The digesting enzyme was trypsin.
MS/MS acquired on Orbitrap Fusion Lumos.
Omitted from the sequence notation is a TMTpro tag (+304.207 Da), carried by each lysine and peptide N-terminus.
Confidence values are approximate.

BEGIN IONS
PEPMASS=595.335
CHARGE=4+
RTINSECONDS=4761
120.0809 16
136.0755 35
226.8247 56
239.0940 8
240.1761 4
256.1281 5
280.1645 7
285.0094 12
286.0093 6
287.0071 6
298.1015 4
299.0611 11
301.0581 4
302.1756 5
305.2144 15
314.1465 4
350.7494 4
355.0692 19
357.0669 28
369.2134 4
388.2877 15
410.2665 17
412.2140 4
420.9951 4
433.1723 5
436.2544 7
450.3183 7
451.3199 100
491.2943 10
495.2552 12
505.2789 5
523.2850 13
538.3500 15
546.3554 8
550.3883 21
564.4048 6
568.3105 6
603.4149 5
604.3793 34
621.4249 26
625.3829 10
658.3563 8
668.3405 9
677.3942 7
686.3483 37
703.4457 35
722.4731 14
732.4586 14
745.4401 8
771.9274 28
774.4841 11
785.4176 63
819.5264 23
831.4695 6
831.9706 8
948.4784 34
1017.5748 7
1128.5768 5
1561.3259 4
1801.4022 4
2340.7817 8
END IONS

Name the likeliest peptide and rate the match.
* MSYVYPTVGSAVPTGIK - 99%

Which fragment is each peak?
y1 (451.3199), y2 (564.4048), y3 (621.4249), y4 (722.4731), y5 (819.5264), y5^2+ (410.2665), b1 (436.2544), b2 (523.2850), b3 (686.3483), b4 (785.4176), b5 (948.4784), y3-H2O (603.4149), b2-H2O (505.2789), b3-H2O (668.3405), b7-H2O (1128.5768), a3 (658.3563), internal PTG (256.1281), internal AVPT (369.2134), imm Y (136.0755), tag ion (305.2144)

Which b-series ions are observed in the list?
b1, b2, b3, b4 and b5.